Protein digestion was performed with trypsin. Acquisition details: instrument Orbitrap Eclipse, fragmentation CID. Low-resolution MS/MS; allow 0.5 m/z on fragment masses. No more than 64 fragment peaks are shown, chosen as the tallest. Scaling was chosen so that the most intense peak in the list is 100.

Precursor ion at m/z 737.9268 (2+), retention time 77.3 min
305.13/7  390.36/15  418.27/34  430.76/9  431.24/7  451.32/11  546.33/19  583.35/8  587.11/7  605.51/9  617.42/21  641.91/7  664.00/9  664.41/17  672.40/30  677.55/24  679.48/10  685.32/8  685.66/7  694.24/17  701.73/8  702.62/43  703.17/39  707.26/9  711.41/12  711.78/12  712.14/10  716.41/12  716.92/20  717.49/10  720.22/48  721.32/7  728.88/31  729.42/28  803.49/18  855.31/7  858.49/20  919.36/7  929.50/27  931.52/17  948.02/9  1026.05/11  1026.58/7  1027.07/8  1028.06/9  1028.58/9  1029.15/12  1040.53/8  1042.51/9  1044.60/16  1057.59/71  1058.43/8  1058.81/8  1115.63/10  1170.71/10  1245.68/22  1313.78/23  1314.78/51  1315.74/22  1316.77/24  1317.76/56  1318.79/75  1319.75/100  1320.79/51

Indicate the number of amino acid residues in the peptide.
11 residues long.

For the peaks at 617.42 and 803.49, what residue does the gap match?
Delta = 186.07; match: tryptophan (W) (residue mass 186.08).

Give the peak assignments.
a1 390.36
b1 418.27
y4 431.24
b2 546.33
b3 617.42
y7 672.40
precursor-H2O^2 728.88
b4 803.49
y8 858.49
y9 929.50
b6 931.52
b7-H2O 1026.58
y10-NH3 1040.53
b7 1044.60
y10 1057.59
y10 iso1 1058.43
b8 1115.63

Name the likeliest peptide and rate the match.
[TMTpro]-IQAWGALAQGR - 0.85 or [TMTpro]-LQAWGALAQGR - 0.15
I/L variants: identical fragment masses.